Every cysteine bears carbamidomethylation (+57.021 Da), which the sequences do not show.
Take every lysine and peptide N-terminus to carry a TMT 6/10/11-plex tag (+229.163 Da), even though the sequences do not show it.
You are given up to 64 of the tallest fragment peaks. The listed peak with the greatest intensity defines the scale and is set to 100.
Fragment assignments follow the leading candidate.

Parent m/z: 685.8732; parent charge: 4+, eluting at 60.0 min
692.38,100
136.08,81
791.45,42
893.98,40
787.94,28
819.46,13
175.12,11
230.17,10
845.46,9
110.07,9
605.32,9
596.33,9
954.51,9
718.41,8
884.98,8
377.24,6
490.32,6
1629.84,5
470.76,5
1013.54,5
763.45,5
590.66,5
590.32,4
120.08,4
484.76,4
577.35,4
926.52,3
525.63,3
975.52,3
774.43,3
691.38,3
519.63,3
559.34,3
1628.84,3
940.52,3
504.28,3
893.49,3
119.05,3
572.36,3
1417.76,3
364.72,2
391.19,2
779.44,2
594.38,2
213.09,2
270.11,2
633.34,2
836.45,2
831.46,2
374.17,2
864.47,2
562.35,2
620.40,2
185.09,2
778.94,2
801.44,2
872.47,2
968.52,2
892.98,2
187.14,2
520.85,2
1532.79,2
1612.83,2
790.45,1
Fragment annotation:
* 110.07 = imm(H)
* 120.08 = imm(F)
* 136.08 = imm(Y)
* 175.12 = y(1)
* 185.09 = internal PD-CO
* 213.09 = internal PD
* 230.17 = cleaved tag
* 270.11 = internal PDG
* 374.17 = y(3)-NH3
* 377.24 = b(1)
* 391.19 = y(3)
* 490.32 = b(2)
* 504.28 = y(4)
* 525.63 = y(12)^3
* 559.34 = b(3)-H2O
* 562.35 = internal GFK
* 577.35 = b(3)
* 596.33 = y(14)^3
* 605.32 = y(5)
* 692.38 = b(4)
* 718.41 = y(6)
* 763.45 = a(5)
* 774.43 = internal PDGFK
* 778.94 = y(12)-H2O^2
* 779.44 = y(12)-H2O^2 isotope
* 787.94 = y(12)^2
* 791.45 = b(5)
* 801.44 = y(7)-H2O
* 819.46 = y(7)
* 831.46 = internal PDGFKG
* 836.45 = y(13)-H2O^2
* 845.46 = y(13)^2
* 864.47 = b(11)^2
* 884.98 = y(14)-H2O^2
* 892.98 = b(12)^2
* 893.49 = b(12)^2 isotope
* 893.98 = y(14)^2
* 926.52 = a(6)
* 954.51 = b(6)
* 975.52 = y(15)^2
* 1013.54 = y(9)
Ranking:
1. FLSDVYPDGFKGHTLTLSER | 99%
Modified residues: only the fixed ones
Calculated mass: 2739.4638 Da
Precursor error: -0.0 ppm
Species: Mus musculus

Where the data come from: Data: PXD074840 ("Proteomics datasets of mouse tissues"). In terms of species, the sample is from Mus musculus. Sample conditions: strain: C57BL/6N; sex: male and female mixed in TMT set. The proteins had been digested by trypsin. The measurements used Orbitrap Exploris 240 as the mass spectrometer and HCD for fragmentation.